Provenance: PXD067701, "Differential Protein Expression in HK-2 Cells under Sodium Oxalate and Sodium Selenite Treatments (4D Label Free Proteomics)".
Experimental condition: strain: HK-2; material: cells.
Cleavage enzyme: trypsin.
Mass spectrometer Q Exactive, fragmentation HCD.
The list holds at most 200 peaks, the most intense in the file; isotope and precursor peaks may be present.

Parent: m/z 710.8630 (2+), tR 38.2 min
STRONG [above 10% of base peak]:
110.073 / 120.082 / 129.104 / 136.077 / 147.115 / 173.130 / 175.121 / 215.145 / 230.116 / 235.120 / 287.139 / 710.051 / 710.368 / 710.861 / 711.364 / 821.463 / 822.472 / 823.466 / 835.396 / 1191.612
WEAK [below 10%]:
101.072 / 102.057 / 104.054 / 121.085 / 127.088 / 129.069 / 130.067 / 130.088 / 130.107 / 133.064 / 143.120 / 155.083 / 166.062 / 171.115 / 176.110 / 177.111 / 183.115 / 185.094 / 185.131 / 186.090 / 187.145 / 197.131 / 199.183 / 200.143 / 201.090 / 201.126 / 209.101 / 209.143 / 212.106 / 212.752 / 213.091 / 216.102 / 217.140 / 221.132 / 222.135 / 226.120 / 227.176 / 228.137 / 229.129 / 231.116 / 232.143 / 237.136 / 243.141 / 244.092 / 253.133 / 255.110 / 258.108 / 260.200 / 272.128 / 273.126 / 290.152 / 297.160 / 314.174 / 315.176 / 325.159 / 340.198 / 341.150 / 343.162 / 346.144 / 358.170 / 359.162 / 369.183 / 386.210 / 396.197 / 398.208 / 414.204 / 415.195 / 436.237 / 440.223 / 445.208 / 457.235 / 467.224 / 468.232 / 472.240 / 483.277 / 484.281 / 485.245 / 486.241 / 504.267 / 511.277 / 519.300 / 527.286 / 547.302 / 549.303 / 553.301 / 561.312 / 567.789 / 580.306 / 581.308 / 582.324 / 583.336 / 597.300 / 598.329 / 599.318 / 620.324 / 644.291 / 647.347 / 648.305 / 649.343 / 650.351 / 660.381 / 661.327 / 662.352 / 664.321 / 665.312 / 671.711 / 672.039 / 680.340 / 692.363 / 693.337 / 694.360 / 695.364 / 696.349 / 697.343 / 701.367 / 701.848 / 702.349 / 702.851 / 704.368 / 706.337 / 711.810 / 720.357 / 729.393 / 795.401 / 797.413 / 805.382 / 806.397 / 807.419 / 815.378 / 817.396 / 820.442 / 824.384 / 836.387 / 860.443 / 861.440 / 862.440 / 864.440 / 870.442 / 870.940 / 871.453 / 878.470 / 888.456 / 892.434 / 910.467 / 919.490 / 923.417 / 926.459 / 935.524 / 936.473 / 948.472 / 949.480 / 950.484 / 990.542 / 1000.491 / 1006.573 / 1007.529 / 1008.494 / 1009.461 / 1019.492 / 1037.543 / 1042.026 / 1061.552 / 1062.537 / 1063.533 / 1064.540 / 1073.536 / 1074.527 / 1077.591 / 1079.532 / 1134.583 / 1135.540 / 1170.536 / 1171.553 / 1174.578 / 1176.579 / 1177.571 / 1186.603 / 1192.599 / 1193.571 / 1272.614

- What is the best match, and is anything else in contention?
  HVGPGVLSMANAGPN
Match probability: 0.99

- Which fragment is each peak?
  104.054,imm M
110.073,imm H
133.064,y1
209.143,a2
212.106,y2-H2O
213.091,y2-NH3
226.120,int AGP
230.116,y2
237.136,b2
287.139,y3
341.150,y4-NH3
358.170,y4
547.302,b6
567.789,b12^2
660.381,b7
701.848,precursor-H2O^2
702.349,precursor-NH3^2
702.851,precursor-NH3^2+i
710.861,precursor^2
860.443,b9-H2O
861.440,b9-H2O+i
862.440,b9-H2O+2i
878.470,b9
949.480,b10
950.484,b10+i
1063.533,b11
1064.540,b11+i
1134.583,b12
1174.578,b13-NH3
1191.612,b13

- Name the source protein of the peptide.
  Peptidyl-prolyl cis-trans isomerase F, mitochondrial (PPIF, P30405), residues 134 to 148.

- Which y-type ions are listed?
  y1, y2, y3 and y4.

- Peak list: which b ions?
  b2, b6, b7, b9, b10, b11, b12 and b13.

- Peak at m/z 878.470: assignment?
  The ion observed at m/z 878.470 is b9. It represents the first 9 residues (HVGPGVLSM), charge 1+.